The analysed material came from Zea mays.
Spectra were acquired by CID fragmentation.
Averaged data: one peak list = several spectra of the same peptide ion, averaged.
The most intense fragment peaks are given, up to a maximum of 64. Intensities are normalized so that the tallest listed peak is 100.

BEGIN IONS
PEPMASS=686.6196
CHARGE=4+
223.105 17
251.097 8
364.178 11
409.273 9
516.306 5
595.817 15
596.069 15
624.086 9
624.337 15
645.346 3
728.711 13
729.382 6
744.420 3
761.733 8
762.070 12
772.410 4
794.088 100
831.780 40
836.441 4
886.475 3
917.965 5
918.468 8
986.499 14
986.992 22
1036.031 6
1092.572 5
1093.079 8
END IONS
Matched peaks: y_4 = 516.31, y_5 +E = 645.35, y_6 +V = 744.42, y_14^2 = 836.44, y_15^2 +Y = 917.97, y_16^2 +H = 986.50, y_17^2 +V = 1036.03, y_18^2 +L = 1092.57, y_18^3 = 728.71, y_19^3 +V = 761.73, y_20^3 +P = 794.09, y_20^4 = 595.82, y_21^3 +L = 831.78, y_21^4 = 624.09, b_2 +SY = 251.10, b_3 +L = 364.18, a_2 = 223.11, internal PVLV = 409.27, y_20^4 M+1 = 596.07, y_21^4 M+1 = 624.34, y_19^3 M+1 = 762.07, y_15^2 M+1 = 918.47, y_16^2 M+1 = 986.99, y_18^2 M+1 = 1093.08
Potential peptides:
* SYLPVLVHYENNRPFAVVEELVR, probability 99%
Modified residues: none
Calculated monoisotopic mass: 2742.4493 Da
Share of listed intensity explained: 96%
Bonds covered: 11 of 22